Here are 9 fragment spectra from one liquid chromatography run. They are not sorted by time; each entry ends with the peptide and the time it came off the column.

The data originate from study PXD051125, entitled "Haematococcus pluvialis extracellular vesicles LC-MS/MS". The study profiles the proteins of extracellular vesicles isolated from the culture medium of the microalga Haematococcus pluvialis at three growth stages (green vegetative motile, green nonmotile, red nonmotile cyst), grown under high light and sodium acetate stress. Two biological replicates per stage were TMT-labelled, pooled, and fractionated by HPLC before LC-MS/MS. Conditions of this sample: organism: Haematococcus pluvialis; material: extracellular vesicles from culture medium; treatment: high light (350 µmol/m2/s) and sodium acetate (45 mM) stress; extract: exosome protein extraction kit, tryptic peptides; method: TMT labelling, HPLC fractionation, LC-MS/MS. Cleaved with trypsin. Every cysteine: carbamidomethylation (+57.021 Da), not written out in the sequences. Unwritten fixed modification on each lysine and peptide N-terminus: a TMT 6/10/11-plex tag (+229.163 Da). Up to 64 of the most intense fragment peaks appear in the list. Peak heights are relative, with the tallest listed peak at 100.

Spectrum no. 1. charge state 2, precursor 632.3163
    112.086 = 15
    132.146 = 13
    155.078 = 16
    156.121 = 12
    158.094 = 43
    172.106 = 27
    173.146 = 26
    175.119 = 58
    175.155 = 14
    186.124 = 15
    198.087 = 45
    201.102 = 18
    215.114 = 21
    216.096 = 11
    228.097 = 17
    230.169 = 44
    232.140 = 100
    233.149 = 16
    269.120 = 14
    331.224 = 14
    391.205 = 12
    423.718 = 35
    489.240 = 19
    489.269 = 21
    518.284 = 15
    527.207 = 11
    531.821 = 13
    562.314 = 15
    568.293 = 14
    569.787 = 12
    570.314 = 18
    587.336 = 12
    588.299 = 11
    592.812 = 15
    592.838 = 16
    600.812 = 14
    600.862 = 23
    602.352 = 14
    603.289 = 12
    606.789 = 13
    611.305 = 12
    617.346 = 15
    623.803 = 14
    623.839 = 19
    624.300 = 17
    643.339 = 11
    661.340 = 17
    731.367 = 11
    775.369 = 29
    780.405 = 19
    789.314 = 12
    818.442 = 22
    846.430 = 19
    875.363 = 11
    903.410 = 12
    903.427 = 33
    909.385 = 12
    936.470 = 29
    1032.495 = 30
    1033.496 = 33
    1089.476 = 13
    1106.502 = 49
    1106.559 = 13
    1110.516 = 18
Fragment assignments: 175.119 [y1]; 232.140 [y2]; 489.240 [y5]; 603.289 [y6]; 775.369 [y8]; 903.427 [y9]; 489.269 [b2]; 846.430 [b6]; 1032.495 [b8]; 158.094 [y1-NH3]; 215.114 [y2-NH3]; 643.339 [b4-H2O]; 818.442 [a6]; 623.803 [parent-NH3++]; 112.086 [immonium R-NH3]; 230.169 [cleaved tag]; 624.300 [parent-NH3++ 13C]; 1033.496 [b8 13C]
Proposed peptides:
  MQATNAADGR (confident, 99%)
Elution time: 13.9 minutes

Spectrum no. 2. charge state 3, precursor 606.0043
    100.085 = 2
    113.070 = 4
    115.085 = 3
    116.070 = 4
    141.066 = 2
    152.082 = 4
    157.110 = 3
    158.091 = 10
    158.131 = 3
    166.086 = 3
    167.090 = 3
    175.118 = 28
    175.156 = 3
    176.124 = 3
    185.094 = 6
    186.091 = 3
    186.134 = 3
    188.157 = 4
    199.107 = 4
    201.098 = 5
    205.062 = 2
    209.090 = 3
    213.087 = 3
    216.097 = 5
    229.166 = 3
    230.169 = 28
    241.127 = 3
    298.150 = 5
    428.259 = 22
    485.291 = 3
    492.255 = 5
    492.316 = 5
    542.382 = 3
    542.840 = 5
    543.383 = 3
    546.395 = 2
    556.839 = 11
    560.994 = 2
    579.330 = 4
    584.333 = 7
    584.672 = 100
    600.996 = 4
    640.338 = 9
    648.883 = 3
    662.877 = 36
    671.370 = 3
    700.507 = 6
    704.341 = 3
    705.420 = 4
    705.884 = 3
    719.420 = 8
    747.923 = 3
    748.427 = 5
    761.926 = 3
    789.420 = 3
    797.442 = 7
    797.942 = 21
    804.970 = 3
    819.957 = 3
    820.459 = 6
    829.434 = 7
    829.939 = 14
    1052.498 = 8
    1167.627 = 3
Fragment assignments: 175.118 [y1]; 492.255 [y4]; 704.341 [y6]; 700.507 [b2]; 492.316 [b5++]; 556.839 [b6++]; 662.877 [b8++]; 719.420 [b9++]; 747.923 [b10++]; 158.091 [y1-NH3]; 428.259 [y4-CH4SO]; 640.338 [y6-CH4SO]; 1052.498 [y10-CH4SO]; 584.672 [parent-CH4SO+++]; 230.169 [cleaved tag]; 748.427 [b10++ 13C]
Proposed peptides:
  LKPGEEPDIGM[+15.9949]R (confident, 99%)
Elution time: 26.3 minutes

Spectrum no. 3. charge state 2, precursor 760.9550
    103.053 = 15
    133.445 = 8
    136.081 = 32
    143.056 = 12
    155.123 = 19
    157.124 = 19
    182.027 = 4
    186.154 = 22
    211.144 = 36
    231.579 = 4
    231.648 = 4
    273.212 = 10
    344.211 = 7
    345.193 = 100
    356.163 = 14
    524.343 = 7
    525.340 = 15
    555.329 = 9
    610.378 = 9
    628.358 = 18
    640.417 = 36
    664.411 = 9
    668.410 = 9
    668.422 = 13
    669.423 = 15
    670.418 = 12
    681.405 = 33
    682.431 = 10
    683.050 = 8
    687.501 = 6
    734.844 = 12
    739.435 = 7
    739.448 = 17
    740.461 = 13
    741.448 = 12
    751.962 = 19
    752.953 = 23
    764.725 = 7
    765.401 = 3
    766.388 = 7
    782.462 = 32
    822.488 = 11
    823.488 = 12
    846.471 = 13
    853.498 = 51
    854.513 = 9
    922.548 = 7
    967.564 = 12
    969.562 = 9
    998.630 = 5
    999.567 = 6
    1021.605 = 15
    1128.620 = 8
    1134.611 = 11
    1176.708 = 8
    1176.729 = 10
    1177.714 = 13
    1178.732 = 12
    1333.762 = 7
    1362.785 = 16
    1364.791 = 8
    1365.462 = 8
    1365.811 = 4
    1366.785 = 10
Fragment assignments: 610.378 [y3]; 681.405 [y4]; 782.462 [y5]; 853.498 [y6]; 1176.729 [y9]; 345.193 [b1]; 555.329 [b3]; 668.422 [b4]; 739.448 [b5]; 822.488 [b6-H2O]; 751.962 [parent-H2O++]
Proposed peptides:
  DPLLATASFK (confident, 99%)
Elution time: 45.2 minutes

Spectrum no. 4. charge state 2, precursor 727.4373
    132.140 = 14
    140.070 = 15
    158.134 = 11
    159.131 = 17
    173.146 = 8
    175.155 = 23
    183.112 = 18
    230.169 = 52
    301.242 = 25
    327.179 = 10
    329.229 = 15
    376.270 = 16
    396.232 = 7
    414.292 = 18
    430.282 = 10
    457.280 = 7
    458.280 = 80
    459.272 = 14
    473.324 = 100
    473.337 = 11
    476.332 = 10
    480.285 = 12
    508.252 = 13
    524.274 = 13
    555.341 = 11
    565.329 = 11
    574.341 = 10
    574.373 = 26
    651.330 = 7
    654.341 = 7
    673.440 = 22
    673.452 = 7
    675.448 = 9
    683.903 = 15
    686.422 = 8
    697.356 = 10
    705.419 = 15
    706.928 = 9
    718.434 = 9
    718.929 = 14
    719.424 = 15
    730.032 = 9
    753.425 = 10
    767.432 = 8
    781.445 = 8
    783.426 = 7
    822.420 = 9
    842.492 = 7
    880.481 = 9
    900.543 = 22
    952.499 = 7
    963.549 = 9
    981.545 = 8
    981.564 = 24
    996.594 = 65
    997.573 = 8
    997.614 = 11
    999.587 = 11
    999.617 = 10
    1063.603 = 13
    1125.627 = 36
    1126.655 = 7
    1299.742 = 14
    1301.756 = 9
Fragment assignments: 376.270 [y1]; 473.324 [y2]; 574.373 [y3]; 673.440 [y4]; 996.594 [y7]; 1125.627 [y8]; 458.280 [b2]; 555.341 [b3]; 880.481 [b6]; 981.545 [b7]; 963.549 [b7-H2O]; 301.242 [a1]; 430.282 [a2]; 718.434 [parent-H2O++]; 718.929 [parent-NH3++]; 230.169 [cleaved tag]; 719.424 [parent-NH3++ 13C]
Proposed peptides:
  VEPPEVTPK (confident, 99%)
Elution time: 29.3 minutes

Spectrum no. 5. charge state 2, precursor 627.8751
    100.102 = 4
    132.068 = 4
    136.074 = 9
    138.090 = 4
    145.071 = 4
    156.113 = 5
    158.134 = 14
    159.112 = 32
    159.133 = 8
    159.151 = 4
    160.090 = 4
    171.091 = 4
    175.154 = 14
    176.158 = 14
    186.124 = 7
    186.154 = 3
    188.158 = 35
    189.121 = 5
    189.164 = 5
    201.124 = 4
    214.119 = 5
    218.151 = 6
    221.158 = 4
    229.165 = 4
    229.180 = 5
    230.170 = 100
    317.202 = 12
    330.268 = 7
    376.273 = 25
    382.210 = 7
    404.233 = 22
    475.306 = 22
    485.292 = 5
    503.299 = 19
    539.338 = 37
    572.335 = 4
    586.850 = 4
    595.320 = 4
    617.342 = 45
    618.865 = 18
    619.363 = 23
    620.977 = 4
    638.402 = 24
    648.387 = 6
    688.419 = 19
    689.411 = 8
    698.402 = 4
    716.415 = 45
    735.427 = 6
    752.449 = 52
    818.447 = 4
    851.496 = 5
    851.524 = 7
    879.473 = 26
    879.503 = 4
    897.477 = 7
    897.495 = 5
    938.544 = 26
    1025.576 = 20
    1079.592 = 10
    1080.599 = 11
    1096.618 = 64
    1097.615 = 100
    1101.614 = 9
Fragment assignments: 376.273 [y1]; 539.338 [y2]; 638.402 [y3]; 752.449 [y4]; 851.524 [y5]; 938.544 [y6]; 317.202 [b1]; 404.233 [b2]; 503.299 [b3]; 617.342 [b4]; 716.415 [b5]; 879.473 [b6]; 735.427 [y4-NH3]; 485.292 [b3-H2O]; 698.402 [b5-H2O]; 475.306 [a3]; 688.419 [a5]; 618.865 [parent-H2O++]; 619.363 [parent-NH3++]; 186.124 [VN-CO internal]; 214.119 [VN internal]; 136.074 [immonium Y]; 230.170 [cleaved tag]
Proposed peptides:
  SSVNVYK (confident, 99%)
Elution time: 24.9 minutes

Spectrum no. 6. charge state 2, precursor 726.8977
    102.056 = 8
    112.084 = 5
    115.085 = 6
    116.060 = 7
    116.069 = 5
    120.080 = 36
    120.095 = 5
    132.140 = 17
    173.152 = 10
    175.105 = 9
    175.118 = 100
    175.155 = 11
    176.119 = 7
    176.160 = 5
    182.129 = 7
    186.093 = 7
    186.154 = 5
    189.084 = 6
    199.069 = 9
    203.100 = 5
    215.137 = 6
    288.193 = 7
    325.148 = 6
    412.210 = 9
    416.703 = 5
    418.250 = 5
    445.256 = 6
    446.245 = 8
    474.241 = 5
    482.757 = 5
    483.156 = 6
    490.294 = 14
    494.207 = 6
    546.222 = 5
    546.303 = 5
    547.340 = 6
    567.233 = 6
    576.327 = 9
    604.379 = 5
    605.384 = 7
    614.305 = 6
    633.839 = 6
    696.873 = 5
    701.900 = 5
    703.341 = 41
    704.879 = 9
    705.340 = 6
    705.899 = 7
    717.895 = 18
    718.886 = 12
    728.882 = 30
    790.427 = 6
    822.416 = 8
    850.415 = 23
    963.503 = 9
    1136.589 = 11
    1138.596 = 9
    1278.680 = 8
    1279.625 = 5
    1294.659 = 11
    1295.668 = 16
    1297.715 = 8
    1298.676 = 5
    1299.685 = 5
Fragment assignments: 175.118 [y1]; 490.294 [y4]; 1136.589 [y9]; 446.245 [b2]; 703.341 [b4]; 850.415 [b5]; 963.503 [b6]; 1278.680 [b9]; 418.250 [a2]; 546.303 [a3]; 822.416 [a5]; 717.895 [parent-H2O++]; 203.100 [TT internal]; 215.137 [LT internal]; 102.056 [immonium E]; 120.080 [immonium F]; 176.119 [y1 13C]
Proposed peptides:
  SEQEFLTTLR (confident, 98%)
Elution time: 40.1 minutes

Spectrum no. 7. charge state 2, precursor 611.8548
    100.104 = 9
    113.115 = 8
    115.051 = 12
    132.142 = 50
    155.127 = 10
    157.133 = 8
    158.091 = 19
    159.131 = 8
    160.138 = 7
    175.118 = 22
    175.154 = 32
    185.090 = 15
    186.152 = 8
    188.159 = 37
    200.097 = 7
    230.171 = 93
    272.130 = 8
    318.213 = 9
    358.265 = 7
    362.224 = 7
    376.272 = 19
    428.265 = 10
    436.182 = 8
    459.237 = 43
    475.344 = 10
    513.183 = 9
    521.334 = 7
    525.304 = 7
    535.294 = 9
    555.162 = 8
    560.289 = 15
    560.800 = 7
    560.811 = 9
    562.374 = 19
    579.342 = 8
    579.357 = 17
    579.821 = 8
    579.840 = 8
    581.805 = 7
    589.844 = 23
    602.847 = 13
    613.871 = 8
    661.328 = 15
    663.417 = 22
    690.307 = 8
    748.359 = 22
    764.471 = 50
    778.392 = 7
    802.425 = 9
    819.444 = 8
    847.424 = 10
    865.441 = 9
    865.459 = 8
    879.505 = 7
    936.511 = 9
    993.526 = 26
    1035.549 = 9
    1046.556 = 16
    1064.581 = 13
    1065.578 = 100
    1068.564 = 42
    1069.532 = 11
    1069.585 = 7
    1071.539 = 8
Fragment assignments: 376.272 [y1]; 475.344 [y2]; 562.374 [y3]; 663.417 [y4]; 764.471 [y5]; 879.505 [y6]; 936.511 [y7]; 459.237 [b3]; 560.289 [b4]; 661.328 [b5]; 748.359 [b6]; 847.424 [b7]; 602.847 [parent-H2O++]
Proposed peptides:
  GGDTTSVK (confident, 99%)
Elution time: 15.2 minutes

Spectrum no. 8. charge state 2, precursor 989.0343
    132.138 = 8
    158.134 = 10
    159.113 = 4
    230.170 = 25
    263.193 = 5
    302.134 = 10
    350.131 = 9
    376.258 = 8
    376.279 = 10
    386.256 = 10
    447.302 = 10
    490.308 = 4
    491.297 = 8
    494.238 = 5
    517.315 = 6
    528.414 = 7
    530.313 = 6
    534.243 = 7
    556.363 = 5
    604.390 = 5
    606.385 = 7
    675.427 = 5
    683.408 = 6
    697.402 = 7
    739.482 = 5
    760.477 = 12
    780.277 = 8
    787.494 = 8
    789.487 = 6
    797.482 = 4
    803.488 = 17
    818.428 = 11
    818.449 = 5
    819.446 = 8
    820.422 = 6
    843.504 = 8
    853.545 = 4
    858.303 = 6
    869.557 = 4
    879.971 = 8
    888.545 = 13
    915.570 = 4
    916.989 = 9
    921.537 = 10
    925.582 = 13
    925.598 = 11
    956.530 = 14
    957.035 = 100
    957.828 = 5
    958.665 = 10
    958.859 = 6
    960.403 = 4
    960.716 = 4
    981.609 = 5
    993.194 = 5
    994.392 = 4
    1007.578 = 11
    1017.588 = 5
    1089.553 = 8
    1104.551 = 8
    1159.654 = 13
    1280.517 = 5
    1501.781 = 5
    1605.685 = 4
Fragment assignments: 376.279 [y1]; 491.297 [y2]; 604.390 [y3]; 760.477 [y5]; 888.545 [y7]; 1017.588 [y8]; 1159.654 [y10]; 386.256 [b2]; 556.363 [b4]; 818.428 [b6]; 1089.553 [b9]; 230.170 [cleaved tag]
Proposed peptides:
  VGGIM[+15.9949]DAAEGAGVLDK (confident, 99%)
Elution time: 40.2 minutes

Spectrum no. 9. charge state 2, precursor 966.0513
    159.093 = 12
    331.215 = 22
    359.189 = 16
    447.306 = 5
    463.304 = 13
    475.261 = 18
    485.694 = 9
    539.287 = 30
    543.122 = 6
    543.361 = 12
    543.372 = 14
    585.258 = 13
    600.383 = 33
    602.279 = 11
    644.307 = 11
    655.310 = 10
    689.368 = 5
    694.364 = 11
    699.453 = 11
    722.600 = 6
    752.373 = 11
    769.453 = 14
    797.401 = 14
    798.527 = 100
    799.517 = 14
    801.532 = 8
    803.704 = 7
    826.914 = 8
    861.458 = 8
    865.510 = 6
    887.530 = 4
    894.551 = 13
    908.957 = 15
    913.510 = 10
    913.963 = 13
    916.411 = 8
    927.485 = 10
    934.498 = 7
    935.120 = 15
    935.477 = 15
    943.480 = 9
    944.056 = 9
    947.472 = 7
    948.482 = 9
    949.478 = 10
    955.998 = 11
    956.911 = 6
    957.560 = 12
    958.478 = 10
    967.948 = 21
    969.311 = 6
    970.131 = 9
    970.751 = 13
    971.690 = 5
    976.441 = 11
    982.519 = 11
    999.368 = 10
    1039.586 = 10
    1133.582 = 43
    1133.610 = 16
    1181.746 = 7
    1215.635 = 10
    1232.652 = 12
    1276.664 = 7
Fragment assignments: 463.304 [y2]; 752.373 [y4]; 1133.582 [y8]; 1232.652 [y9]; 331.215 [b1]; 543.372 [b3]; 600.383 [b4]; 699.453 [b5]; 798.527 [b6]; 1215.635 [y9-NH3]; 957.560 [parent-NH3++]
Proposed peptides:
  TLVGVVPGVQCESK (confident, 99%)
Elution time: 39.6 minutes